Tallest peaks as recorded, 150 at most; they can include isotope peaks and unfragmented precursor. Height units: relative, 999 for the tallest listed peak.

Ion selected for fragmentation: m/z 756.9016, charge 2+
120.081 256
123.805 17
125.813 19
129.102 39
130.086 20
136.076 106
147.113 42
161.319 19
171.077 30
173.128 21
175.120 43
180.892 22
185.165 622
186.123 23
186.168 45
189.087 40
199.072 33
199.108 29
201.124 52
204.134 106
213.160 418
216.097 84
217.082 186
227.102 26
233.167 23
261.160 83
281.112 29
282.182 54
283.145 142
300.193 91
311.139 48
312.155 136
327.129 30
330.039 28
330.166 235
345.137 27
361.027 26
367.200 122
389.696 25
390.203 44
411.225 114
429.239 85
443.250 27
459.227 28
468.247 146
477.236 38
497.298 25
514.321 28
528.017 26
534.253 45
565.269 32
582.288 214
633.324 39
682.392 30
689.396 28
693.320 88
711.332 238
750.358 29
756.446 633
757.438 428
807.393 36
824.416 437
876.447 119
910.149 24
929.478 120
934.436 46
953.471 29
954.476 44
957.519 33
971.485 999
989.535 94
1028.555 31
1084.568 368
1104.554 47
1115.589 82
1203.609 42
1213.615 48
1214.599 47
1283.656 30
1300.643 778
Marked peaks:
- 120.081: imm F
- 129.102: y1-H2O+
- 130.086: y1-NH3+
- 136.076: imm Y
- 147.113: y1+
- 173.128: int(LS-CO)
- 185.165: a2+
- 186.123: y2-H2O+
- 186.168: a2+ 13C
- 189.087: int(SE-CO)
- 199.072: int(SE-H2O)
- 201.124: int(LS)
- 204.134: y2+
- 213.160: b2+
- 216.097: int(NT)
- 217.082: int(SE)
- 233.167: int(IF-CO)
- 261.160: int(IF)
- 282.182: b3-H2O+
- 300.193: b3+
- 312.155: int(LSE-H2O)
- 330.166: int(LSE)
- 367.200: y3+
- 390.203: int(EIF)
- 411.225: b4-H2O+
- 429.239: b4+
- 443.250: int(LSEI)
- 468.247: y4+
- 477.236: y8-H2O++
- 565.269: y5-NH3+
- 582.288: y5+
- 689.396: b6+
- 693.320: y6-H2O+
- 711.332: y6+
- 807.393: y7-NH3+
- 824.416: y7+
- 953.471: y8-H2O+
- 971.485: y8+
- 1084.568: y9+
- 1213.615: y10+
- 1300.643: y11+
Peptide candidates:
1. VLSEIFLENTYGK - 0.99
Modifications: none
Backbone bonds with an ion: 11 of 12
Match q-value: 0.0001
Neutral mass: 1511.789 Da
Order not fixed by the main ion series: V1-L2

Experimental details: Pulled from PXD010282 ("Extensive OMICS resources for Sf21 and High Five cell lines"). Species listed for the study: Spodoptera frugiperda and Trichoplusia ni. Conditions of this sample: strain: High Five; material: cells; extract: tryptic peptides, high pH reversed-phase prefractionated; method: MaxQuant Andromeda peak list, HCD FTMS. Digest: trypsin. The software merged each recognised isotope cluster into one peak at charge 1.